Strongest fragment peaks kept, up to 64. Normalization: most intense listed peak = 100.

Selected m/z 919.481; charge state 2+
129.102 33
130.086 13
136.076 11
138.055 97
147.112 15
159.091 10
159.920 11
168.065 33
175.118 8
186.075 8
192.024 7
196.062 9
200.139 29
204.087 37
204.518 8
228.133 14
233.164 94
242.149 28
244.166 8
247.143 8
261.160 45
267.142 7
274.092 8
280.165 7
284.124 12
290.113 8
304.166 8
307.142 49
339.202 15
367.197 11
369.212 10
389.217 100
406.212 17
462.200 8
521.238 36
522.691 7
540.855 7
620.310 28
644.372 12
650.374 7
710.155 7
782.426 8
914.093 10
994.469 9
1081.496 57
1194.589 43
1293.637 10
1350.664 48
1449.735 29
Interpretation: FIQVGVISW[+31.9898]GVVDVC[+57.0215]K
Reliability: high
Alternatives: none in contention
Mods: dioxidation on W9 and carbamidomethylation on C15
Matched intensity: 67%
Cleavages seen: 12 of 15
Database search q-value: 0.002
From protein: Complement factor B (CFB, P00751)
Position in protein: 711-726
Observed mass: 1836.947 Da
Fragment assignments:
129.102 33 y1-H2O
130.086 13 y1-NH3
136.076 11 unassigned
138.055 97 unassigned
147.112 15 y1
159.091 10 Imm-W
159.920 11 unassigned
168.065 33 unassigned
175.118 8 unassigned
186.075 8 unassigned
192.024 7 unassigned
196.062 9 unassigned
200.139 29 QV-CO internal
204.087 37 unassigned
204.518 8 unassigned
228.133 14 QV internal
233.164 94 a2
242.149 28 IQ internal
244.166 8 unassigned
247.143 8 unassigned
261.160 45 b2
267.142 7 unassigned
274.092 8 unassigned
280.165 7 unassigned
284.124 12 unassigned
290.113 8 y2-NH3
304.166 8 unassigned
307.142 49 y2
339.202 15 unassigned
367.197 11 unassigned
369.212 10 unassigned
389.217 100 b3
406.212 17 y3
462.200 8 SW[+31.9898]GV internal
521.238 36 y4
522.691 7 unassigned
540.855 7 unassigned
620.310 28 y5
644.372 12 b6
650.374 7 unassigned
710.155 7 unassigned
782.426 8 unassigned
914.093 10 unassigned
994.469 9 y8
1081.496 57 y9
1194.589 43 y10
1293.637 10 y11
1350.664 48 y12
1449.735 29 y13

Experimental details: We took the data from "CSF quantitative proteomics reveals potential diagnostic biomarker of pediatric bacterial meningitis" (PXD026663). The sample is from Homo sapiens. The sample: material: cerebrospinal fluid. Proteolysis was carried out with trypsin. Acquisition was done on Q Exactive. Where isotope peaks gave a fragment's charge, it was converted to its singly charged m/z.